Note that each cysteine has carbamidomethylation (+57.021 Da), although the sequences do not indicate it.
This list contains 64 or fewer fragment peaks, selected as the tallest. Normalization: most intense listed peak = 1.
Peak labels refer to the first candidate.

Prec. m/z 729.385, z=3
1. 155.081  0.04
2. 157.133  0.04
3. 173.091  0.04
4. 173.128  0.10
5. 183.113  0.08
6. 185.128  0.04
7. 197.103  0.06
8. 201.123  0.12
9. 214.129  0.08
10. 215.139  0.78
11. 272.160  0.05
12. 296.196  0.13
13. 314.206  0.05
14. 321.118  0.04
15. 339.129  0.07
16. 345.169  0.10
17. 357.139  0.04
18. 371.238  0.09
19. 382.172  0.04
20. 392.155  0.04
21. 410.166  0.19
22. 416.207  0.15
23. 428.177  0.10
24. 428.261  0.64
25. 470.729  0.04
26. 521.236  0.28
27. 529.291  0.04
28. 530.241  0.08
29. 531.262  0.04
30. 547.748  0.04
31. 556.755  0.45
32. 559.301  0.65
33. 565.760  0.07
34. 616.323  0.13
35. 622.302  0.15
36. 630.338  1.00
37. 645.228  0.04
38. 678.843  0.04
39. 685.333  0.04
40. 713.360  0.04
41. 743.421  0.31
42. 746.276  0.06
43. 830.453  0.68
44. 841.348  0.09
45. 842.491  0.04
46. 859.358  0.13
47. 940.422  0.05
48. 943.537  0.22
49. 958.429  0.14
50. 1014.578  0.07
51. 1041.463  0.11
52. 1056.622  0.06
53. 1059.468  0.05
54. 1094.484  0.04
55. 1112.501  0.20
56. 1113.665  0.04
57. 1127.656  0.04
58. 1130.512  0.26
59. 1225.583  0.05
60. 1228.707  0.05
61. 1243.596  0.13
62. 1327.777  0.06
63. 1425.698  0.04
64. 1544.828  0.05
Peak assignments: 630.338 -> y6, 215.139 -> y2, 830.453 -> y8, 559.301 -> y5, 428.261 -> y4, 743.421 -> y7, 1130.512 -> b12, 943.537 -> y9, 1112.501 -> b12-H2O, 410.166 -> b5-H2O, 416.207 -> AMGR internal, 958.429 -> b10, 859.358 -> b9, 1243.596 -> b13, 296.196 -> TIV-H2O internal, 201.123 -> VT internal, 1041.463 -> b11-H2O, 428.177 -> b5, 345.169 -> MGR internal, 173.128 -> VT-CO internal, 371.238 -> y3, 841.348 -> b9-H2O, 183.113 -> VT-H2O internal, 214.129 -> GR internal, 339.129 -> b4-H2O, 1327.777 -> y13, 746.276 -> b8, 1056.622 -> y10, 1059.468 -> b11, 1225.583 -> b13-H2O, 940.422 -> b10-H2O, 314.206 -> TIV internal, 272.160 -> VTA internal, 1228.707 -> y12, 357.139 -> b4, 155.081 -> GP internal, 185.128 -> AL internal, 157.133 -> AL-CO internal, 173.091 -> TA internal, 645.228 -> b7, 1425.698 -> b15-H2O, 1127.656 -> y11
Candidate peptides:
  DGPSAGCTIVTALLSLAMGRPV, 0.99
Modifications: only the fixed ones; Formula: C93H160N26O30S2; Monoisotopic mass: 2185.1235 Da; Source protein: Lon protease homolog, mitochondrial (LONP1, P36776); Residues: 852-873; Order taken from the database: D1-S4, G6-C7, P21-V22

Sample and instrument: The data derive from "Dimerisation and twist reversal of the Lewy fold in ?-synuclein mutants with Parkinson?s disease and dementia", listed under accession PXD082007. The specimen is from Homo sapiens. Conditions of this sample: material: brain; extract: sarkosyl-insoluble fraction; method: label-free LC-MS/MS, Q Exactive Plus. Digestion was done with trypsin. For these spectra the fragmentation method was HCD.